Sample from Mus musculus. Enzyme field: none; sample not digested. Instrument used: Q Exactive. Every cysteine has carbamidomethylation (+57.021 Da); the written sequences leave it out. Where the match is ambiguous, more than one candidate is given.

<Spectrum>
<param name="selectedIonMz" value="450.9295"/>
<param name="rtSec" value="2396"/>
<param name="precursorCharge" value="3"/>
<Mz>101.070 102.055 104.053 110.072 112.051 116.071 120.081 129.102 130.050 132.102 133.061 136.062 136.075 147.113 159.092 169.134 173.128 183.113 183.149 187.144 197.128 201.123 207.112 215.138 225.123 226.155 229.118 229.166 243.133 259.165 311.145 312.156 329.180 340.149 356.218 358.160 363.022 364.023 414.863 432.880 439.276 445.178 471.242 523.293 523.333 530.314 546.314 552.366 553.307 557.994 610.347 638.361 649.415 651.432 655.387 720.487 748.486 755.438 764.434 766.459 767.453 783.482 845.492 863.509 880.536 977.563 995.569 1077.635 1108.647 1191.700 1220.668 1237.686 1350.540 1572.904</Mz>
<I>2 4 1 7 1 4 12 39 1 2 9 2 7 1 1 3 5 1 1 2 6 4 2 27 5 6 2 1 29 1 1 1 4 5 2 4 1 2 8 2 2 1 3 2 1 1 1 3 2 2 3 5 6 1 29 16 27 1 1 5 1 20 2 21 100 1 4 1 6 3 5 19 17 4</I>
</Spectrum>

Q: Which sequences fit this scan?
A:
* IELDPKGRIPVN (99%)

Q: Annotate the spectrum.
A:
immonium E	102.055
y1	133.061
internal PV-CO	169.134
internal PV	197.128
internal LD-CO	201.123
a2	215.138
b2-H2O	225.123
internal PK	226.155
internal LD	229.118
b2	243.133
y3-NH3	312.156
y3	329.180
internal ELD-H2O	340.149
b3	356.218
internal ELD	358.160
internal PKGR	439.276
b4	471.242
y10-NH3^2	546.314
y11-H2O^2	610.347
y6-NH3	638.361
internal PKGRIP	649.415
y6	655.387
y7-NH3	766.459
y7	783.482
y8-NH3	863.509
y8	880.536
y9	995.569
y10	1108.647
y11-NH3	1220.668
y11	1237.686

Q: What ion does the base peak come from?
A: The signal at m/z 880.536 corresponds to y8, namely the last 8 residues (PKGRIPVN), charge 1+.

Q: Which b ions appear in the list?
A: b2, b3 and b4.